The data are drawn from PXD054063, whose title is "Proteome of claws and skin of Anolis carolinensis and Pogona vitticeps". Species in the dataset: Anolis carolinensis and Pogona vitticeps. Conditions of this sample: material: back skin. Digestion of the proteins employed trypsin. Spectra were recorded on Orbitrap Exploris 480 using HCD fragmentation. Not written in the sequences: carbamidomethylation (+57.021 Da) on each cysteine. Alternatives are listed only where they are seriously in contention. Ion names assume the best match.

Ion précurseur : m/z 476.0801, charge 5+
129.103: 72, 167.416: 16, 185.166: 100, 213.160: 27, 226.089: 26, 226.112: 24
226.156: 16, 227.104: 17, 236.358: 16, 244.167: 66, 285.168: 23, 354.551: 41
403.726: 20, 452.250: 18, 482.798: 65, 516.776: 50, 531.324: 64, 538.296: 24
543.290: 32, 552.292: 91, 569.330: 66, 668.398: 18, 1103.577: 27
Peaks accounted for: {"y2": 244.17, "y5": 569.33, "y5^2": 285.17, "y6": 668.40, "y9^2": 482.80, "y10^2": 531.32, "y10^3": 354.55, "b2": 213.16, "y1-H2O": 129.10, "y2-H2O": 226.16, "a2": 185.17, "internal PE": 227.10, "internal KPPE": 452.25}
Best hit: VIPEKKPPEPEAPPAKVPEVPK (90%)
Modifications: none | Formula: C111H182N26O31 | Theoretical neutral mass: 2375.3464 Da | Cleavages seen: 6 of 21 | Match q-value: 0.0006 | From protein: Titin (TTN, A0ABM5EUM0) | Organism: Pogona vitticeps | Measured neutral mass: 2375.364 Da